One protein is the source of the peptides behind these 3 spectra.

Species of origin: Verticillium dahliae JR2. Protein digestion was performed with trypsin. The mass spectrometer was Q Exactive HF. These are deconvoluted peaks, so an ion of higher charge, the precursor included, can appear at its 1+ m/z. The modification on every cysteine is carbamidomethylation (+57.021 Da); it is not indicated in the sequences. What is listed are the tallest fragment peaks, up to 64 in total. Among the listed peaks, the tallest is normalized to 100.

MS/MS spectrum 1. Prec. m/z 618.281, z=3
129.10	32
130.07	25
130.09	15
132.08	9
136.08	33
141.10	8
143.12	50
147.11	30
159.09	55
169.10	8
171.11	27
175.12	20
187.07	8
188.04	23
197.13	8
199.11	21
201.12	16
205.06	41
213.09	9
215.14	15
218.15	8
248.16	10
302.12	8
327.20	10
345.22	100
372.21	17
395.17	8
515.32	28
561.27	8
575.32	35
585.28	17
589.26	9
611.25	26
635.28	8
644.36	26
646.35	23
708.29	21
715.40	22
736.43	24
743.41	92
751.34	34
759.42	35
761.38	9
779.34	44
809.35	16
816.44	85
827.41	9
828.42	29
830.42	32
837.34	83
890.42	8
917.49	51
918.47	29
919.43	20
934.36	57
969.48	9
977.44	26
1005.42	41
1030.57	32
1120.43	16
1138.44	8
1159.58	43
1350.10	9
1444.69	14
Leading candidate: SDDRYAEWDAEGLPTK - 0.99
Matched peaks:
129.10  y(1)-H2O
130.09  y(1)-NH3
136.08  Imm-Y
147.11  y(1)
159.09  Imm-W
248.16  y(2)
327.20  y(3)-H2O
345.22  y(3)
515.32  y(5)
644.36  y(6)
708.29  b(6)
715.40  y(7)
830.42  y(8)
837.34  b(7)
1120.43  b(9)-H2O
1138.44  b(9)

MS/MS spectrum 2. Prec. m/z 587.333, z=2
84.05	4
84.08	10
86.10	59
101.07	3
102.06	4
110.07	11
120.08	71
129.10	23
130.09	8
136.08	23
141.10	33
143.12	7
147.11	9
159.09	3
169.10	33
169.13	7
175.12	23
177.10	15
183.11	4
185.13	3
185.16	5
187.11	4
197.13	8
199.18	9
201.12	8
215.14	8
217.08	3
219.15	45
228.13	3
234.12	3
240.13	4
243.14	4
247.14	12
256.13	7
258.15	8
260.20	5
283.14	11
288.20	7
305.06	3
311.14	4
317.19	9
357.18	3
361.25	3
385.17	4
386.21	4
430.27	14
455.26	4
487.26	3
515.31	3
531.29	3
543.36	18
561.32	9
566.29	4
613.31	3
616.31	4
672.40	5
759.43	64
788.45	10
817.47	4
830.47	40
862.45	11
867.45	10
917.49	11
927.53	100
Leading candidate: FVPASELIAAR - 0.99
Matched peaks:
84.05  Imm-E-H2O
86.10  Imm-L/I
102.06  Imm-E
120.08  Imm-F
141.10  internal PA-CO
169.10  internal PA
169.13  internal VP-CO
175.12  y(1)
185.13  internal IA
197.13  internal VP
215.14  internal EL-CO
217.08  internal SE
219.15  a(2)
243.14  internal EL
247.14  b(2)
256.13  internal PAS
317.19  y(3)
385.17  internal PASE
430.27  y(4)
455.26  y(9)-H2O++
543.36  y(5)
613.31  b(6)-H2O
672.40  y(6)
759.43  y(7)
830.47  y(8)
927.53  y(9)

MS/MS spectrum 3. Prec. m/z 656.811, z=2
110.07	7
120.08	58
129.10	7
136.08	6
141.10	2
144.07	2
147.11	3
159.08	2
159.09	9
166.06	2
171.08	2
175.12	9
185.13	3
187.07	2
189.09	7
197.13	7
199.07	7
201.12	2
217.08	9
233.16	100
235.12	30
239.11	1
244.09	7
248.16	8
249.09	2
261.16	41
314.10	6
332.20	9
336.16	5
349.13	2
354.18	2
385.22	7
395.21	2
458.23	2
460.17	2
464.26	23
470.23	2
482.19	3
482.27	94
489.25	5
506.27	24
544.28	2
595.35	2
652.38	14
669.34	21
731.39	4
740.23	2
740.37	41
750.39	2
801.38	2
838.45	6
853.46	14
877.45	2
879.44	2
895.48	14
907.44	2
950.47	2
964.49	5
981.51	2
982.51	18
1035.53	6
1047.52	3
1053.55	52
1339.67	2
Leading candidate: DTDQLAYPYAR - 0.99
Matched peaks:
136.08  Imm-Y
175.12  y(1)
189.09  a(2)
199.07  b(2)-H2O
217.08  b(2)
314.10  b(3)-H2O
460.17  b(4)
489.25  y(4)-NH3
506.27  y(4)
669.34  y(5)
740.37  y(6)
853.46  y(7)
964.49  y(8)-NH3
981.51  y(8)

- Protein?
  cysteine--tRNA ligase (BJF96_g6768, A0A2J8CUM2).

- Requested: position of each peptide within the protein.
  DTDQLAYPYAR (633-643), FVPASELIAAR (699-709), SDDRYAEWDAEGLPTK (751-766).

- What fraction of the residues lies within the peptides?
  They cover 38 of 804 residues (5%).